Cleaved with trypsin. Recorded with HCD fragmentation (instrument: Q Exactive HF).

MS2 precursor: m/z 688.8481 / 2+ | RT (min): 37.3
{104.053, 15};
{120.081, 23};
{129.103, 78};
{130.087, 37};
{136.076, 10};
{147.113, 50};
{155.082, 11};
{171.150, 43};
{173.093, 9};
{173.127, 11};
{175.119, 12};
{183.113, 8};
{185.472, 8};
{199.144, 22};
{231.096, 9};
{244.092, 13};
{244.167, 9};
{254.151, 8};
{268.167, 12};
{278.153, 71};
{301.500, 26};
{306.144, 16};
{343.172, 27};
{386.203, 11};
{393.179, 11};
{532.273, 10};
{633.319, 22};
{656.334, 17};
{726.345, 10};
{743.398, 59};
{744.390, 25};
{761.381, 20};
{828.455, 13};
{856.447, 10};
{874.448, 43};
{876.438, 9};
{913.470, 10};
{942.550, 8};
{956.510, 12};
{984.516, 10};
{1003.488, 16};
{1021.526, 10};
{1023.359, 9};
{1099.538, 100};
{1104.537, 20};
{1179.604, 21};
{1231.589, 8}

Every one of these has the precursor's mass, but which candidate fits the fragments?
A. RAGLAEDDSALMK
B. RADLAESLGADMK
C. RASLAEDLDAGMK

Candidate B.

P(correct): 99%
Assigned peaks:
y1: 147.113
y2: 278.153
y3: 393.179
b3: 343.172
b6: 656.334
b8: 856.447
b9: 913.470
b10: 984.516
b11: 1099.538
y1-H2O: 129.103
y1-NH3: 130.087
b7-NH3: 726.345
a8: 828.455
a10: 956.510
int(GAD): 244.092
M immonium: 104.053
Likely interfering peptide: VVSAFLQTSNSPK (2+, m/z 689.38): b2 199.144, y2 244.167, y5 532.273, y6 633.319, y7 761.381, y9 1021.526, y11 1179.604